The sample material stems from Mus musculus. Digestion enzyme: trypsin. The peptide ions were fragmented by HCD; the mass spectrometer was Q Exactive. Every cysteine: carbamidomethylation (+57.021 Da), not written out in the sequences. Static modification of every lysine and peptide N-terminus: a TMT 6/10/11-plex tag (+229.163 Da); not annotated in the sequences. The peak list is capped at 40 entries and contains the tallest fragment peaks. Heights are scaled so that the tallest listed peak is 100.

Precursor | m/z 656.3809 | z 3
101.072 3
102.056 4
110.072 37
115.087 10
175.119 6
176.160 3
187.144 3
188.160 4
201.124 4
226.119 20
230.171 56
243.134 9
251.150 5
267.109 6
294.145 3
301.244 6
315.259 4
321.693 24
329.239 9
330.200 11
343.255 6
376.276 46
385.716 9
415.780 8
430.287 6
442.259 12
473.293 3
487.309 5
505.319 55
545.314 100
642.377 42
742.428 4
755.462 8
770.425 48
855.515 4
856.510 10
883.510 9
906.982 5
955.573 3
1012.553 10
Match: VTDPQLEVTLHEK
Assignment confidence: 99%
Precursor mass error: +3.4 ppm; Matched intensity: 79%; Backbone bonds with an ion: 11 of 12; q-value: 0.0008; Protein: Platelet-derived growth factor receptor beta (Pdgfrb, P05622); Location: 150-162; Observed mass: 1966.121 Da; Residues the ladder does not order: P4-Q5
Peak labels: immonium Q at 101.072, immonium E at 102.056, immonium H at 110.072, VT internal at 201.124, PQ internal at 226.119, cleaved tag at 230.171, LE internal at 243.134, LH internal at 251.150, HE internal at 267.109, a1 at 301.244, y3++ at 321.693, b1 at 329.239, y1 at 376.276, b2 at 430.287, y2-H2O at 487.309, y2 at 505.319, b3 at 545.314, a5 at 742.428, y4 at 755.462, b5 at 770.425, a6 at 855.515, y5 at 856.510, b6 at 883.510, y6 at 955.573, b7 at 1012.553